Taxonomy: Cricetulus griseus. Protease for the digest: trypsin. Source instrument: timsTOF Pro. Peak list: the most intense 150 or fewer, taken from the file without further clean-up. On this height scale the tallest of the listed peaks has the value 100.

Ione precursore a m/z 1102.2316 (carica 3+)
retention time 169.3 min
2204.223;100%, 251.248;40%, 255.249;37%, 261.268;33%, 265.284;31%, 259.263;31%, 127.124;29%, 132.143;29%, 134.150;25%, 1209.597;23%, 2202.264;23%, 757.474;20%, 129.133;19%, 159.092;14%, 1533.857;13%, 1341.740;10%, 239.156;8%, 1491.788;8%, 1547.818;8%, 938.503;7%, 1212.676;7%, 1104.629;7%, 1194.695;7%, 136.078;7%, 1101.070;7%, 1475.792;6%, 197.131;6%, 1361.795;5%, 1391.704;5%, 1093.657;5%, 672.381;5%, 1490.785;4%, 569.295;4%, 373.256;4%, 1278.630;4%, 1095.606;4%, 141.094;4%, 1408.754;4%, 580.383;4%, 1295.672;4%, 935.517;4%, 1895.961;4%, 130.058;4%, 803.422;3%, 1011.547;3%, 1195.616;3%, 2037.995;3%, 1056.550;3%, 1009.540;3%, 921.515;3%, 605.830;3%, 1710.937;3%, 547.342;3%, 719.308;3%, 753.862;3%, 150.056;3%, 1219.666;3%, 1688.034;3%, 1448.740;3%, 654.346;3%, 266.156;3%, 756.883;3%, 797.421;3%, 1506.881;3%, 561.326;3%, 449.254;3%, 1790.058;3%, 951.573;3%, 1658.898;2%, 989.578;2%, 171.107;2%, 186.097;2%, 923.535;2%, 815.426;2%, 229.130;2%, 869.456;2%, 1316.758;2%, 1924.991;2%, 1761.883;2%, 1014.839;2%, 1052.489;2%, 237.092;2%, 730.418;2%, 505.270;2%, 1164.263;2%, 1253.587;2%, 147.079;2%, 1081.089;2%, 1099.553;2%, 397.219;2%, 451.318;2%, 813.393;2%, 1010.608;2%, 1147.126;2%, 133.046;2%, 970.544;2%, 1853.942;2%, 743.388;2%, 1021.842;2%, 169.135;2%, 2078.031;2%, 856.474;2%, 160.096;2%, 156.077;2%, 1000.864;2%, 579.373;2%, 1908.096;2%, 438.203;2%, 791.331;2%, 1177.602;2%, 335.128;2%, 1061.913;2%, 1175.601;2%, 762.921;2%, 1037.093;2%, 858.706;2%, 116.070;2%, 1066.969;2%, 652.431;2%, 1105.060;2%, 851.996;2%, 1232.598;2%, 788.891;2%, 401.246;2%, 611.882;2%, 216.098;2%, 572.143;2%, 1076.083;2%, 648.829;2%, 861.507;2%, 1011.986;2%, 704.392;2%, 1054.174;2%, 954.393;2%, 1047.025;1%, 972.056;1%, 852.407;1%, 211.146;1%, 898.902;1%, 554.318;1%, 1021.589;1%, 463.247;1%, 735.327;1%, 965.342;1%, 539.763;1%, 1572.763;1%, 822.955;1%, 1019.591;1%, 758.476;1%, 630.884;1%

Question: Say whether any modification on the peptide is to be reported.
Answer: Yes; a TMTpro tag on the N-terminus and a TMTpro tag on K24.

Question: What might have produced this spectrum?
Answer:
- (+304.21)-ELPLPEQTFMGYWITGQAGNGMQK(+304.21) | firm, 99%

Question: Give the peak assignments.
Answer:
reporter 127.12
reporter 129.13
reporter 132.14
reporter 134.15
Imm-Y 136.08
Imm-W 159.09
Imm-W 13C 160.10
y1 451.32
y7 2+ 505.27
b2 547.34
y8 2+ 569.30
y2 579.37
b4 757.47
b4 13C 758.48
y6 938.50
y7 1009.54
y16 2+ 1047.03
y9-NH3 1177.60
b8 1212.68
y10-NH3 1278.63
y10 1295.67
b9-H2O 1341.74
y11-NH3 1391.70
y11 1408.75
b10 1490.79
b11 1547.82

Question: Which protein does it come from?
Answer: von Willebrand factor A domain-containing protein 8 (Vwa8, G3HGT4), residues 1038 to 1061; number of other genes with the same peptide: 1.

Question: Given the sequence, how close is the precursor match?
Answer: We calculate m/z 1102.2379, so the error is -5.7 ppm.

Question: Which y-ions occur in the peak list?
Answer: y1, y2, y6, y7, y8, y10, y11 and y16.

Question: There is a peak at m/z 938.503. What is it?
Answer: Ion y6 is the peak at m/z 938.503: the last 6 residues (GNGMQK), charge 1+.